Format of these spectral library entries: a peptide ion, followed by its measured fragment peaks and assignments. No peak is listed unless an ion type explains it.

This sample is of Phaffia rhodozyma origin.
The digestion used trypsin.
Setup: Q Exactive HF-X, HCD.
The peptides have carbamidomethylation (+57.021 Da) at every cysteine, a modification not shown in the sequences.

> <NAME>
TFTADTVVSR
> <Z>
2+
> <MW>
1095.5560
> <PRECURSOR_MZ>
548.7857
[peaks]
120.08 : 20 "imm. F" | 145.10 : 3 "TA-CO internal" | 173.09 : 4 "TA internal" | 175.12 : 13 "y1+" | 221.13 : 100 "a2+" |
249.12 : 28 "b2+" | 262.15 : 6 "y2+" | 332.16 : 6 "b3-H2O+" | 350.17 : 6 "b3+" | 361.22 : 9 "y3+" |
415.72 : 3 "y8-H2O++" | 460.29 : 6 "y4+" | 489.26 : 6 "y9-H2O++" | 539.78 : 6 "p-H2O++" | 561.34 : 27 "y5+" |
676.36 : 22 "y6+" | 747.40 : 28 "y7+" | 830.43 : 4 "y8-H2O+" | 848.45 : 74 "y8+"
Chance of being right: 0.99

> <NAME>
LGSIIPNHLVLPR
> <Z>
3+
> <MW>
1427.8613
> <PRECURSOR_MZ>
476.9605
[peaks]
110.07 : 32 "imm. H" | 143.12 : 30 "a2+" | 171.11 : 56 "b2+" | 173.13 : 66 "SI-CO internal" | 175.12 : 29 "y1+" |
201.12 : 35 "SI internal" | 212.10 : 39 "PN internal" | 240.13 : 100 "b3-H2O+" | 258.14 : 69 "b3+" | 272.17 : 27 "y2+" |
349.16 : 21 "PNH internal" | 367.74 : 47 "y6++" | 385.26 : 26 "y3+" | 424.76 : 23 "y7++" | 484.32 : 75 "y4+" |
529.83 : 52 "y9++" | 597.41 : 59 "y5+" | 734.47 : 36 "y6+" | 848.51 : 22 "y7+"
Chance of being right: 0.99

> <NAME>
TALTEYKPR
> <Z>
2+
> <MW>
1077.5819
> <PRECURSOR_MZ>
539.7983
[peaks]
145.10 : 52 "a2+" | 173.09 : 81 "b2+" | 175.12 : 100 "y1+" | 272.17 : 25 "y2+" | 397.21 : 26 "y6++" |
453.76 : 27 "y7++" | 563.33 : 49 "y4+" | 692.37 : 50 "y5+" | 793.42 : 87 "y6+" | 906.51 : 47 "y7+"
Chance of being right: 0.99

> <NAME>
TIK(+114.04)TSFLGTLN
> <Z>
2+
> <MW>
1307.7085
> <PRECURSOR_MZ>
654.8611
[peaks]
120.08 : 56 "imm. F" | 133.06 : 54 "y1+" | 187.14 : 100 "a2+" | 215.14 : 34 "b2+" | 229.12 : 9 "y2-NH3+" |
246.14 : 34 "y2+" | 457.28 : 18 "b3+" | 944.52 : 9 "b8-H2O+" | 962.53 : 14 "b8+" | 1045.57 : 14 "b9-H2O+" |
1063.58 : 9 "b9+"
Chance of being right: 0.90
Close rivals: TIK(+114.04)TSFGLTLN, 0.05

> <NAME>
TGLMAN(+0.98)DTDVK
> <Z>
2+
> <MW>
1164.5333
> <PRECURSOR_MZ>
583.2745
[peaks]
129.10 : 30 "y1-H2O+" | 131.08 : 13 "a2+" | 147.11 : 22 "y1+" | 159.08 : 45 "b2+" | 244.17 : 12 "a3+" |
246.18 : 29 "y2+" | 272.16 : 86 "b3+" | 447.14 : 18 "N(+0.98)DTD internal" | 462.26 : 22 "y4+" | 577.28 : 32 "y5+" |
692.31 : 60 "y6+" | 763.35 : 100 "y7+" | 894.39 : 60 "y8+"
Chance of being right: 0.99

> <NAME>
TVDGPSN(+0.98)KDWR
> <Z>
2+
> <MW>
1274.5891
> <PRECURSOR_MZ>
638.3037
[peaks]
173.13 : 100 "a2+" | 175.12 : 66 "y1+" | 201.12 : 34 "b2+" | 361.20 : 90 "y2+" | 452.22 : 14 "y7++" |
480.73 : 29 "y8++" | 538.24 : 32 "y9++" | 604.32 : 22 "y4+" | 719.35 : 12 "y5+" | 903.44 : 12 "y7+" |
904.44 : 12 "y7+ 13C" | 915.41 : 14 "b9+" | 960.45 : 29 "y8+" | 1075.48 : 44 "y9+"
Chance of being right: 0.99